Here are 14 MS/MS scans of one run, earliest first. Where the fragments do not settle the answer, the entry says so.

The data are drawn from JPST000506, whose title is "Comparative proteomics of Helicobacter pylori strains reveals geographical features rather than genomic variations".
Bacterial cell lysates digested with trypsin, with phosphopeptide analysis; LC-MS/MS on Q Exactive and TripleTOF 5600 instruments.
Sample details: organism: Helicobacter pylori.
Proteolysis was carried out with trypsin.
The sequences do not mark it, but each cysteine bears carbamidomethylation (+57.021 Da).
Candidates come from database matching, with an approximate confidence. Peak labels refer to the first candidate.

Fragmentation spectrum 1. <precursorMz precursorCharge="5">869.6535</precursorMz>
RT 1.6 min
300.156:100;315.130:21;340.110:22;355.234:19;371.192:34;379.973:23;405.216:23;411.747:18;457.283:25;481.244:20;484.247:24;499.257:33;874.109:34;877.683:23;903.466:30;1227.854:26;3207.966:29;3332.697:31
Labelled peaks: 457.283: y_8 2+, 300.156: b_3 +ADI, 371.192: b_4 +A, 903.466: b_9, 481.244: b_6-H2O, 355.234: int QII, 405.216: int YQI
Rank 1: ADIAGAYQIINQQLLLNEFSHLTYANREEDLGLEGLRR, probability 60%

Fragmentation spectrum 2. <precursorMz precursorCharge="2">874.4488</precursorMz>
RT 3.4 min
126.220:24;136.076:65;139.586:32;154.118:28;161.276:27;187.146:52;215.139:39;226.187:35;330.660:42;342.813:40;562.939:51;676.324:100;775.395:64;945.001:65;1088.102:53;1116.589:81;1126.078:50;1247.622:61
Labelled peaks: 676.324: y_6, 775.395: y_7 +V, 1116.589: y_10 +DLL, 1247.622: y_11 +M
Rank 1: VNSSLMDLLVSVEEGR, probability 90%
Formula: C73H126N20O27S; Backbone bonds with an ion: 4 of 15; Organism: Helicobacter pylori; Residues whose order the peaks leave open: V1-L5, D7-L9, S11-R16

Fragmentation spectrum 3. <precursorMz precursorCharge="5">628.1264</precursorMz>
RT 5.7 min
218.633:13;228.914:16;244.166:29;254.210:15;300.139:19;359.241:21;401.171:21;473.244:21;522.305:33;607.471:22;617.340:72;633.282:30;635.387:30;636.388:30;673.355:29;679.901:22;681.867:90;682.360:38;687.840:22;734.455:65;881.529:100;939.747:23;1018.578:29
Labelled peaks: 359.241: y_3 +LAR, 522.305: y_4 +Y, 635.387: y_5 +I, 734.455: y_6 +V, 881.529: y_7 +F, 1018.578: y_8 +H, 617.340: y_11 2+ +GAS, 681.867: y_12 2+ +E, 633.282: b_5, 687.840: b_12 2+, 673.355: y_12-NH3 2+, 300.139: int PMA
Rank 1: M[Oxidation]KEDLKPMAWGALSSLEGASHFVIYLAR, probability 45%; M[Oxidation]KEDLKPMAWGAISSLEGASHFVIYLAR, probability 25%; MKEDLKPM[Oxidation]AWGAISSLEGASHFVIYLAR, probability 15%

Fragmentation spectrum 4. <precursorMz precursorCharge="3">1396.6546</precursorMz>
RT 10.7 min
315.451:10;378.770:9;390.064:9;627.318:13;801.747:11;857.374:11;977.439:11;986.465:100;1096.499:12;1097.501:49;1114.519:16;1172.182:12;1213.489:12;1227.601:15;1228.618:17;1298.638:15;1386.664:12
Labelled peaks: 627.318: y_5, 986.465: y_8 +PFD, 1114.519: y_9 +Q, 1227.601: y_10 +I, 1298.638: y_11 +A, 1096.499: y_9-H2O, 1097.501: y_9-NH3
Rank 1: AVEYYNQNEAGTLSYHSLSGNTETFLAIQPFDFFEGK, probability 60%

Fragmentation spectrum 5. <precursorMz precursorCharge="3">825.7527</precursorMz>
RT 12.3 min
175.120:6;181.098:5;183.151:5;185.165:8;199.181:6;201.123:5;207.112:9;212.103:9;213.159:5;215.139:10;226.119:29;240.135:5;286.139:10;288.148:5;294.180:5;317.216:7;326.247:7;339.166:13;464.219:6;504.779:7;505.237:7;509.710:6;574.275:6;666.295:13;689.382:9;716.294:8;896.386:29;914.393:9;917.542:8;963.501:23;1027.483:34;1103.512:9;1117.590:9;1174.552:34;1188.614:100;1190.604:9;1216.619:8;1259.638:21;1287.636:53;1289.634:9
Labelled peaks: 464.219: y_4, 666.295: y_6 +MA, 963.501: y_9 +IAL, 1188.614: y_11 +PQ, 716.294: b_6, 914.393: b_8 +PT, 1027.483: b_9 +L, 1174.552: b_10 +F, 1287.636: b_11 +L, 896.386: b_8-H2O, 505.237: b_9-H2O 2+, 1259.638: a_11, 215.139: int TL, 226.119: int PQ
Rank 1: RDNDNTPTLFLPQIALMAMGEK, probability 90%
Formula: C107H175N29O34S2; Backbone bonds with an ion: 8 of 21; Residues whose order the peaks leave open: R1-T6, P7-T8, P12-Q13, I14-L16, M17-A18, M19-K22

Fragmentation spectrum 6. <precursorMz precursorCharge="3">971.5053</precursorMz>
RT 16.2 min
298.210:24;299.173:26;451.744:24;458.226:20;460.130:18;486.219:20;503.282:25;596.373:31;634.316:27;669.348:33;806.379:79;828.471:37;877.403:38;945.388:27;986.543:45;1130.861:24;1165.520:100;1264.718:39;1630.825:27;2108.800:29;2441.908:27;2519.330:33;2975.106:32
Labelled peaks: 503.282: y_4, 634.316: y_5 +M, 806.379: y_7 +GD, 877.403: y_8 +A, 1165.520: y_11 +SSN, 298.210: b_3 +LAI, 596.373: b_6 +LNA, 1264.718: b_12, 299.173: int LNA, 458.226: int QELS, 486.219: int EDIQ, 669.348: int PITLED
Rank 1: LAILNAPITLEDIQELSSNAGDMDLQK, probability 85%
Formula: C125H210N32O45S; Backbone bonds with an ion: 8 of 26; Residues whose order the peaks leave open: L1-I3, L4-A6, P7-D12, I13-L16, S17-N19, G21-D22, D24-K27

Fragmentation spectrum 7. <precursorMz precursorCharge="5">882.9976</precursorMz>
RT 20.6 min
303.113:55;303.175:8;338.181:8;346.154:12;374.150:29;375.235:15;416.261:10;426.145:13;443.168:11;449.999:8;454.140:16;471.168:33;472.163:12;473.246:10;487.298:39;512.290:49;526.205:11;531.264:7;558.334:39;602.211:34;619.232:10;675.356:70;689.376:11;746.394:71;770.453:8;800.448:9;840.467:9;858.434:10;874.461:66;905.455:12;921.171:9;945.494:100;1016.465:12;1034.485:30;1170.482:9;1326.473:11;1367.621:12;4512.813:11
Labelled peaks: 375.235: y_3 +ISR, 512.290: y_4 +H, 675.356: y_5 +Y, 338.181: y_5 2+, 746.394: y_6 +A, 874.461: y_7 +Q, 945.494: y_8 +A, 473.246: y_8 2+, 303.113: b_3 +MGN, 374.150: b_4 +A, 619.232: b_6 +NM, 471.168: b_5-NH3, 602.211: b_6-NH3, 346.154: a_4
Rank 1: MGNANMIDSMIHDGLWDAFNDYHM[Oxidation]GITADNVAQAYHISR, probability 30%; MGNANMIDSM[Oxidation]IHDGLWDAFNDYHMGITADNVAQAYHISR, probability 25%
Localization is not certain.

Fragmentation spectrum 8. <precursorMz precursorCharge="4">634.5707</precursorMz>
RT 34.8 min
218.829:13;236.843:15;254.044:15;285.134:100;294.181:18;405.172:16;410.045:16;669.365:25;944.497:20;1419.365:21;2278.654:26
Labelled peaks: 294.181: y_2 +FK, 669.365: y_5 +EVF, 944.497: y_8 +GAF, 285.134: b_2 +FH
Rank 1: FHPIKEDFDFLTTGAFEVFFK, probability 60%

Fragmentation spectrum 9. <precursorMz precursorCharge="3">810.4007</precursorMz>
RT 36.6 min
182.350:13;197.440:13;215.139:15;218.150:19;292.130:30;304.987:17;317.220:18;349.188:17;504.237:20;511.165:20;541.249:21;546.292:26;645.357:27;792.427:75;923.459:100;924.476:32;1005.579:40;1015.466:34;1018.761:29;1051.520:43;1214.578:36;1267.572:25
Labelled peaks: 218.150: y_2 +AK, 317.220: y_3 +V, 546.292: y_5 +ND, 645.357: y_6 +V, 792.427: y_7 +F, 923.459: y_8 +M, 1051.520: y_9 +Q, 1214.578: y_10 +Y, 292.130: int QY
Rank 1: EFLQNLVNEQYQMFVNDVAK, probability 90%
Formula: C109H165N27O34S; Backbone bonds with an ion: 8 of 19; Residues whose order the peaks leave open: E1-Q10, N16-D17, A19-K20

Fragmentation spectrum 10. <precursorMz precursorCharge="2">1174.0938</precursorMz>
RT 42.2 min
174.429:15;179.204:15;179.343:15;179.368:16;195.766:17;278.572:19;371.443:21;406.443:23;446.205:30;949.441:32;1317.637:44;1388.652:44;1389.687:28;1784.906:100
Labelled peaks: 1317.637: y_15, 1388.652: y_16 +A, 1784.906: y_20
Rank 1: FGVSATPTVVAGAAVAGGAAAESEEK, probability 60%

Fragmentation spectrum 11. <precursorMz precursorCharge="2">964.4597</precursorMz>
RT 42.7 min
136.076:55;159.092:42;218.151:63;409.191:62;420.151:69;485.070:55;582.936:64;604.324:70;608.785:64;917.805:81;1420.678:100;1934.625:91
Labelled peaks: 218.151: y_2 +AK, 1420.678: y_13, 409.191: b_4
Rank 1: GFGFVEMQEEGVSEAIAK, probability 60%

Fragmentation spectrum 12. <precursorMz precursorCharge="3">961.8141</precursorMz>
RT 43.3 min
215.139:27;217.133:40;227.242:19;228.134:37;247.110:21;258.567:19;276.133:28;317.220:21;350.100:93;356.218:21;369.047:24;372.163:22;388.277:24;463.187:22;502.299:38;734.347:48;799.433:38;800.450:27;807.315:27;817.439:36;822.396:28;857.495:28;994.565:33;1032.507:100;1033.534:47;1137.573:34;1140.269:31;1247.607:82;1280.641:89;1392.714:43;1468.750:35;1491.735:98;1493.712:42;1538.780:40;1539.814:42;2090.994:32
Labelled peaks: 317.220: y_3 +GIK, 734.347: y_7, 1032.507: y_10 +GQI, 1247.607: y_12 +SQ, 1491.735: y_14 +PF, 817.439: b_8, 1392.714: b_13, 799.433: b_8-H2O, 350.100: int SM[Oxidation]D, 463.187: int ISM[Oxidation]D
Rank 1: LPSVSFSVISM[Oxidation]DLPFSQGQICGAEGIK, probability 60%

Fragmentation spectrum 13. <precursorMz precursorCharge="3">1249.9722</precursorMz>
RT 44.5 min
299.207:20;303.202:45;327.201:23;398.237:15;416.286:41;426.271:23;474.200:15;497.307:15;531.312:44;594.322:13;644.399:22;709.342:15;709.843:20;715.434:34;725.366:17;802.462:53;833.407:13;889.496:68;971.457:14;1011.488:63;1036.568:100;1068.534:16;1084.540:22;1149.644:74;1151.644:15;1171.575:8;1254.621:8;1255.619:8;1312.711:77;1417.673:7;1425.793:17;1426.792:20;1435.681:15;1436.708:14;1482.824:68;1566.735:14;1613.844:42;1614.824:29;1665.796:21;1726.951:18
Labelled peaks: 303.202: y_3 +GVK, 416.286: y_4 +L, 531.312: y_5 +D, 644.399: y_6 +L, 715.434: y_7 +A, 802.462: y_8 +S, 889.496: y_9 +S, 1036.568: y_10 +F, 1149.644: y_11 +L, 1312.711: y_12 +Y, 1425.793: y_13 +L, 1482.824: y_14 +G, 1613.844: y_15 +M, 1726.951: y_16 +L, 327.201: b_4, 426.271: b_5 +V, 497.307: b_6 +A, 971.457: b_10, 1084.540: b_11 +L, 1171.575: b_12 +S, 1435.681: b_14 +TY, 1566.735: b_15 +M, 1665.796: b_16 +V, 594.322: b_7-NH3, 725.366: b_8-NH3, 1254.621: b_13-H2O, 1417.673: b_14-H2O, 299.207: a_4, 398.237: int IVAN, 474.200: int MNDL, 1255.619: b_13-H2O isotope, 1426.792: y_13 isotope
Rank 1: VGGIVANMNDLSTYMVENLLMGLYLFSSALDLGVK, probability 99%
Formula: C168H271N39O51S3; Backbone bonds with an ion: 23 of 34; Residues whose order the peaks leave open: V1-I4, N7-D10, T13-Y14, E17-L19, G33-K35

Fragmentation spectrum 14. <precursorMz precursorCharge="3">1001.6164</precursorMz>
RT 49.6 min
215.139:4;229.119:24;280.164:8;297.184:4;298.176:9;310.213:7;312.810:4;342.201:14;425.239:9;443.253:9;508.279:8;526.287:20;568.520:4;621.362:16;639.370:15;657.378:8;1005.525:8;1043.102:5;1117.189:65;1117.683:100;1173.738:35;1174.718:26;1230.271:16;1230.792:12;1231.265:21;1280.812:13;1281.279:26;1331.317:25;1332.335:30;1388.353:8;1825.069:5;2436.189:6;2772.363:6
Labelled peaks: 1825.069: y_14, 1117.189: y_18 2+, 1173.738: y_19 2+ +L, 1230.271: y_20 2+ +L, 1280.812: y_21 2+ +T, 1331.317: y_22 2+ +T, 229.119: b_2 +DI, 342.201: b_3 +L, 443.253: b_4 +T, 657.378: b_6 +TL, 425.239: b_4-H2O, 526.287: b_5-H2O, 639.370: b_6-H2O, 215.139: int LT, 310.213: int PLV, 1117.683: y_18 2+ isotope
Rank 1: DILTTLLPLVVLFLIFYFLIVRPQR, probability 90%
Formula: C150H240N32O32; Backbone bonds with an ion: 7 of 24; Organism: Helicobacter pylori; Residues whose order the peaks leave open: D1-I2, P8-V11, L12-R25